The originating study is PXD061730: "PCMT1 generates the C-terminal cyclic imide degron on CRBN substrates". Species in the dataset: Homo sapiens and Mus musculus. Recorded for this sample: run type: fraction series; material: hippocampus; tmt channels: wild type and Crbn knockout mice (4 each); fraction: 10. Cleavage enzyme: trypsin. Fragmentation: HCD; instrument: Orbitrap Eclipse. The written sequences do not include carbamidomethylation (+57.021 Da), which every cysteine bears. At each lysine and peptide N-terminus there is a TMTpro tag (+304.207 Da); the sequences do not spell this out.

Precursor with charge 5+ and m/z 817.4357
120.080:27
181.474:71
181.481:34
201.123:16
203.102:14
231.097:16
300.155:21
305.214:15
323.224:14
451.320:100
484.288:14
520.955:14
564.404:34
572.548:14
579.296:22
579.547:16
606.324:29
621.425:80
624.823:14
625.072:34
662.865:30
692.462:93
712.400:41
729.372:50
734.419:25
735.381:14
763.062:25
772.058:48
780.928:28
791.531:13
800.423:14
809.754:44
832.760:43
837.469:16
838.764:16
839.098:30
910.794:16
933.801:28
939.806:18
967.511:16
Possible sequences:
  DKDEDLVHIMEHDQLSFSSVTEQVAGLK (confident, 99%)
Error: -0.8 ppm | Explained intensity: 65% | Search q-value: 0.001 | Protein: Potassium channel subfamily K member 1 (Kcnk1, O08581) | Order not shown by the fragments: D1-D3, E4-D5, M10-E11, H12-D13, F17-Q23
What each peak is: {"120.08": "imm(F)", "201.12": "LS internal", "203.10": "TE-CO internal", "231.10": "TE internal", "305.21": "whole tag", "451.32": "y_1", "484.29": "b_3(2+)", "520.96": "b_8(3+)", "564.40": "y_2", "606.32": "b_5(2+)", "621.43": "y_3", "662.87": "b_6(2+)", "692.46": "y_4", "712.40": "b_7(2+)", "729.37": "b_13(3+)", "772.06": "b_14(3+)", "780.93": "b_8(2+)", "791.53": "y_5", "809.75": "b_15(3+)", "837.47": "b_9(2+)", "838.76": "b_16(3+)", "839.10": "b_16(3+) M+1", "967.51": "b_11(2+)"}